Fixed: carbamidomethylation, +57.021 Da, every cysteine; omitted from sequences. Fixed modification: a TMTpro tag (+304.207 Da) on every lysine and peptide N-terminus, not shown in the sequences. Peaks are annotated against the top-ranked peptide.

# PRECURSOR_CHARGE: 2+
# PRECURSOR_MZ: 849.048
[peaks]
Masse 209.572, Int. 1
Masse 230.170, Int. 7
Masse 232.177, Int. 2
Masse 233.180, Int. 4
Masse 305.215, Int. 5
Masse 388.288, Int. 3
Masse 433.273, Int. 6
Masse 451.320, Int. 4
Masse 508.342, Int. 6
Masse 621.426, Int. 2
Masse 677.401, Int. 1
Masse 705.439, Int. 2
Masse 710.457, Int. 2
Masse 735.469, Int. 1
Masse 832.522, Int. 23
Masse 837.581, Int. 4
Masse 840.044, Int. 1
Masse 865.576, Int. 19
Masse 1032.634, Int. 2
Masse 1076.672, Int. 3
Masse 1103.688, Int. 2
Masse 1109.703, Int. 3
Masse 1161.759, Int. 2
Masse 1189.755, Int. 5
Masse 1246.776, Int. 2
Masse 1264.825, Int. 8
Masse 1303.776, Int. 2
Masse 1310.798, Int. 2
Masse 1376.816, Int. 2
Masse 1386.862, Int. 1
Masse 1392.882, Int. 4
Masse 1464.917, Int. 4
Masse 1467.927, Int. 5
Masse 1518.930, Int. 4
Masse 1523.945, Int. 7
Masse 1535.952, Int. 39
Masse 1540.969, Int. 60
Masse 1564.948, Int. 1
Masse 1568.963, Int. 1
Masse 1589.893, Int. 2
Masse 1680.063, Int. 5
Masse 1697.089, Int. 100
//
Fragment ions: 451.320 is y1 +K | 508.342 is y2 +G | 621.426 is y3 +L | 735.469 is y4 +N | 832.522 is y5 +P | 1264.825 is y6 +K | 433.273 is b1 +Q | 865.576 is b2 +K | 1076.672 is b4 +PN | 1189.755 is b5 +L | 1246.776 is b6 +G | 837.581 is a2 | 1161.759 is a5 | 840.044 is p-H2O++ | 1697.089 is p | 305.215 is cleaved tag
Possible sequences:
1. QKPNLGK (near certain, 99%)
Mods: only the fixed ones | Observed mass: 1696.081 Da | Order not shown by the fragments: none

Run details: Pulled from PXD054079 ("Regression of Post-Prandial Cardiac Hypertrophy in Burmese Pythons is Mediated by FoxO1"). This one is from Python bivittatus. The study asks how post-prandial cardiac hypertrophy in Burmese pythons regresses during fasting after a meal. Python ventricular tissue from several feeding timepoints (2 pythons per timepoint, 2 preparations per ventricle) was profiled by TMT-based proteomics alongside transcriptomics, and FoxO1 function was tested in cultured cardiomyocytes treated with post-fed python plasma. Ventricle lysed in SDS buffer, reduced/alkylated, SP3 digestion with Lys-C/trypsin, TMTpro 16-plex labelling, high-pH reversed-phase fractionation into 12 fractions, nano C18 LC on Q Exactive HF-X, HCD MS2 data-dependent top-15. Sample details: material: heart ventricle tissue; mixed: pooled feeding timepoints (TMT multiplex). Digestion enzyme: trypsin. Spectrometer: Q Exactive HF-X. Processing: isotope clusters collapsed and converted to charge 1; other peaks left as measured.